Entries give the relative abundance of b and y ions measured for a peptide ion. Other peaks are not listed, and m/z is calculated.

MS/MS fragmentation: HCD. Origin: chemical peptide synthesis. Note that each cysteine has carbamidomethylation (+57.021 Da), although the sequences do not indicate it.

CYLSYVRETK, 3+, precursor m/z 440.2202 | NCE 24
498.280  1.000 "y8(2+)",
441.738  0.580 "y7(2+)",
579.811  0.250 "y9(2+)",
248.160  0.140 "y2",
324.101  0.140 "b2",
882.468  0.130 "y7",
398.222  0.080 "y6(2+)",
437.185  0.060 "b3",
147.113  0.050 "y1",
795.436  0.050 "y6",
632.373  0.040 "y5",
536.250  0.030 "b8(2+)",
316.690  0.020 "y5(2+)",
533.304  0.020 "y4"

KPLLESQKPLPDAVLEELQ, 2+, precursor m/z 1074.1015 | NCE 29
944.525  1.000 "b17(2+)",
1001.067  0.610 "b18(2+)",
880.004  0.460 "b16(2+)",
758.940  0.310 "b14(2+)",
815.482  0.310 "b15(2+)",
147.076  0.280 "y1",
1134.688  0.270 "b10",
924.551  0.260 "b8",
260.160  0.200 "y2",
796.456  0.150 "b7",
581.366  0.130 "b5",
1013.515  0.110 "y9",
709.406  0.100 "b13(2+)",
631.330  0.090 "y5",
339.239  0.080 "b3",
226.155  0.070 "b2",
452.323  0.070 "b4",
1223.652  0.070 "y11",
1346.768  0.060 "b12",
1516.873  0.060 "b14",
668.398  0.050 "b6",
673.888  0.050 "b12(2+)",
518.246  0.040 "y4",
389.203  0.030 "y3"

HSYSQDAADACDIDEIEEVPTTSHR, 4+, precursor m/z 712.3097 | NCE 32
698.358  1.000 "y6",
718.279  0.490 "b6",
1055.512  0.260 "y9",
789.316  0.210 "b7",
797.426  0.180 "y7",
359.643  0.150 "b6(2+)",
975.380  0.150 "b9",
926.469  0.140 "y8",
395.162  0.100 "b7(2+)",
1168.596  0.100 "y10",
349.683  0.090 "y6(2+)",
860.353  0.090 "b8",
603.252  0.080 "b5",
1412.665  0.070 "y12",
475.194  0.060 "b4",
900.907  0.060 "y15(2+)",
993.939  0.060 "y17(2+)",
1046.417  0.060 "b10",
175.119  0.050 "y1",
225.098  0.050 "b2",
388.162  0.050 "b3",
399.210  0.050 "y3",
500.258  0.050 "y4",
601.305  0.050 "y5",
820.892  0.050 "y14(2+)",
936.426  0.050 "y16(2+)",
1297.638  0.050 "y11",
430.680  0.040 "b8(2+)",
488.194  0.040 "b9(2+)",
706.836  0.040 "y12(2+)",
763.378  0.040 "y13(2+)",
1029.458  0.040 "y18(2+)",
1321.475  0.040 "b12",
302.130  0.020 "b5(2+)",
584.801  0.020 "y10(2+)",
312.178  0.010 "y2"

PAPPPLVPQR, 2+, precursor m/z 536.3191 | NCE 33
403.748  1.000 "y7(2+)",
452.274  0.940 "y8(2+)",
709.436  0.430 "y6",
806.488  0.330 "y7",
355.221  0.230 "y6(2+)",
169.097  0.120 "b2",
903.541  0.120 "y8",
400.230  0.090 "y3",
499.299  0.050 "y4",
612.383  0.040 "y5",
175.119  0.020 "y1",
266.150  0.020 "b3",
974.578  0.020 "y9"

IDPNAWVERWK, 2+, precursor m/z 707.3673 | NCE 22
593.312  1.000 "y9(2+)",
650.825  0.050 "y10(2+)",
903.484  0.030 "y6",
511.251  0.020 "b5",
717.404  0.020 "y5",
229.118  0.010 "b2",
489.293  0.010 "y3",
618.336  0.010 "y4",
697.330  0.010 "b6"

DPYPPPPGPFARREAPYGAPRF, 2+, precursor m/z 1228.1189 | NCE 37
1170.605  1.000 "y21(2+)",
1040.547  0.350 "y19(2+)",
878.452  0.170 "y8",
213.087  0.080 "b2",
807.415  0.070 "y7",
1122.079  0.070 "y20(2+)",
419.240  0.060 "y3",
376.150  0.050 "b3",
992.021  0.050 "y18(2+)",
1007.495  0.050 "y9",
473.203  0.040 "b4",
547.299  0.040 "y5",
943.495  0.040 "y17(2+)",
490.277  0.030 "y4",
817.931  0.030 "y14(2+)",
570.256  0.020 "b5",
710.362  0.020 "y6",
1145.579  0.020 "b21(2+)"

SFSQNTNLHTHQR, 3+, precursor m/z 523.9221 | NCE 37
678.343  1.000 "y5",
541.284  0.870 "y4",
668.329  0.500 "y11(2+)",
235.108  0.480 "b2",
440.236  0.450 "y3",
791.427  0.340 "y6",
175.119  0.330 "y1",
303.178  0.320 "y2",
905.470  0.320 "y7",
1120.561  0.310 "y9",
560.784  0.300 "y9(2+)",
1006.518  0.190 "y8",
503.762  0.180 "y8(2+)",
339.675  0.130 "y5(2+)",
453.239  0.090 "y7(2+)",
624.813  0.080 "y10(2+)",
322.140  0.030 "b3",
396.217  0.020 "y6(2+)"

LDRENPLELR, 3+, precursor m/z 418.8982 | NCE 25
417.246  1.000 "y3",
628.305  0.780 "b5",
314.195  0.450 "y5(2+)",
571.302  0.350 "y9(2+)",
363.182  0.300 "b6(2+)",
530.330  0.260 "y4",
288.203  0.250 "y2",
627.382  0.220 "y5",
314.656  0.110 "b5(2+)",
514.262  0.090 "b4",
175.119  0.070 "y1",
513.788  0.070 "y8(2+)",
419.725  0.030 "b7(2+)",
484.246  0.010 "b8(2+)",
725.358  0.010 "b6"

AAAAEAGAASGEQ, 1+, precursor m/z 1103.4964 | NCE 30
542.257  1.000 "b7",
613.294  0.980 "b8",
414.198  0.440 "b5",
285.156  0.410 "b4",
420.173  0.410 "y4",
684.331  0.360 "b9",
485.235  0.350 "b6",
491.210  0.320 "y5",
147.076  0.290 "y1",
619.268  0.270 "y7",
690.305  0.200 "y8",
333.140  0.160 "y3",
276.119  0.150 "y2"

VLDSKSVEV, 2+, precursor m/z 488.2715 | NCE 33
763.383  1.000 "y7",
213.160  0.520 "b2",
876.467  0.350 "y8",
118.086  0.340 "y1",
648.356  0.330 "y6",
630.346  0.220 "b6",
561.324  0.150 "y5",
858.457  0.110 "b8",
328.187  0.080 "b3",
247.129  0.070 "y2",
415.219  0.060 "b4",
543.314  0.060 "b5",
729.414  0.060 "b7",
433.229  0.030 "y4"

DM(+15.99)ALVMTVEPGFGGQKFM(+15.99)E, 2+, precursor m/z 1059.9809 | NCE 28
1113.503  1.000 "y10",
334.107  0.833 "b3",
447.191  0.764 "b4",
546.259  0.458 "b5",
1242.546  0.278 "y11",
263.070  0.236 "b2",
812.361  0.167 "y7",
295.096  0.139 "y2",
677.300  0.139 "b6",
778.347  0.125 "b7",
570.259  0.111 "y4",
1442.662  0.097 "y13",
1341.614  0.083 "y12",
877.416  0.069 "b8",
1006.458  0.069 "b9",
1016.451  0.069 "y9",
755.339  0.056 "y6",
959.429  0.056 "y8",
1573.703  0.056 "y14",
442.164  0.042 "y3",
1160.533  0.042 "b11",
148.060  0.028 "y1",
698.318  0.028 "y5",
836.889  0.014 "y15(2+)"

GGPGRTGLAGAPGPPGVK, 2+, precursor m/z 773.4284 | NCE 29
895.474  1.000 "b11",
651.382  0.840 "y7",
1049.549  0.500 "b13",
497.308  0.380 "y5",
700.376  0.140 "b17(2+)",
767.416  0.130 "b9",
400.255  0.120 "y4",
716.407  0.100 "y16(2+)",
824.437  0.100 "b10",
554.330  0.090 "y6",
573.804  0.090 "b14(2+)",
650.841  0.090 "b16(2+)",
779.441  0.090 "y9",
147.113  0.080 "y1",
525.278  0.080 "b13(2+)",
1399.744  0.080 "b17",
850.478  0.070 "y10",
425.226  0.060 "b5",
696.379  0.060 "b8",
1121.631  0.060 "y13",
448.241  0.050 "b11(2+)",
622.331  0.050 "b15(2+)",
722.420  0.050 "y8",
1146.601  0.050 "b14",
1300.676  0.050 "b16",
246.181  0.040 "y2",
992.527  0.030 "b12",
1020.584  0.030 "y12",
303.203  0.020 "y3",
496.767  0.020 "b12(2+)",
526.273  0.020 "b6"